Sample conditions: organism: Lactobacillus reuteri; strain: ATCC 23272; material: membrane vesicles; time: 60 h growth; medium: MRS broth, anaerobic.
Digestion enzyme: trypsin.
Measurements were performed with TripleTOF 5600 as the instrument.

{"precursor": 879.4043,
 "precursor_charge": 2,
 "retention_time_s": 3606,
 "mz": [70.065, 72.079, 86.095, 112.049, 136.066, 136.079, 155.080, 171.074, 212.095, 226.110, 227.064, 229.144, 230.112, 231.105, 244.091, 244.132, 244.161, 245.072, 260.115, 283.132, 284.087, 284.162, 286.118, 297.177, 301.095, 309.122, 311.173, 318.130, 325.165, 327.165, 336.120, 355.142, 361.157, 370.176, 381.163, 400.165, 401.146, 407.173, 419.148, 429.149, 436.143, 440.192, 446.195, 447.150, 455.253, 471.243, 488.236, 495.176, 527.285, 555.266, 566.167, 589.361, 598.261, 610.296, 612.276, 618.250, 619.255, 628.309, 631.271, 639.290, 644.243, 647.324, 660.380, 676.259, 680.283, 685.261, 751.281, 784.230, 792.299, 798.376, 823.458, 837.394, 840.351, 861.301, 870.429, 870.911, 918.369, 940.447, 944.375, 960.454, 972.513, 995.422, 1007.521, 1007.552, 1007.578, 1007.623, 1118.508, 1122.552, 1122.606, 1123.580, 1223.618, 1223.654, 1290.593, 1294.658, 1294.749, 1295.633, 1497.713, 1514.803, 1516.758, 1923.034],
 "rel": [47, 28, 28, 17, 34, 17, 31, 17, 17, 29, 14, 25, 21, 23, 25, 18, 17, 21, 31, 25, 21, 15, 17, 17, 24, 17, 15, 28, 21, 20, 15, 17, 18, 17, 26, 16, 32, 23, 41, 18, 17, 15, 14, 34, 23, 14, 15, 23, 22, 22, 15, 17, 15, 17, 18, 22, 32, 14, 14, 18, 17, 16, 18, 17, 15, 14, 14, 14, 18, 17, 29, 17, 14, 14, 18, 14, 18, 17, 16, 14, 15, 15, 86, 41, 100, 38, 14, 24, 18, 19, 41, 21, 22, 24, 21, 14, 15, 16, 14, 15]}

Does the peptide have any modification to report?
No, nothing to report.

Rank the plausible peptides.
QDGYATDPSYASTLIR, 99%

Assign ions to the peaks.
Imm-P at 70.065 | Imm-L/I at 86.095 | b2-NH3 at 227.064 | b2 at 244.091 | b3-NH3 at 284.087 | int(DGY) at 336.120 | b4-NH3 at 447.150 | y5 at 589.361 | b6-H2O at 618.250 | b7 at 751.281 | y7 at 823.458 | prec-NH3++ at 870.911 | y9 at 1007.552 | y10 at 1122.552 | y11 at 1223.618 | y12 at 1294.658 | y14-NH3 at 1497.713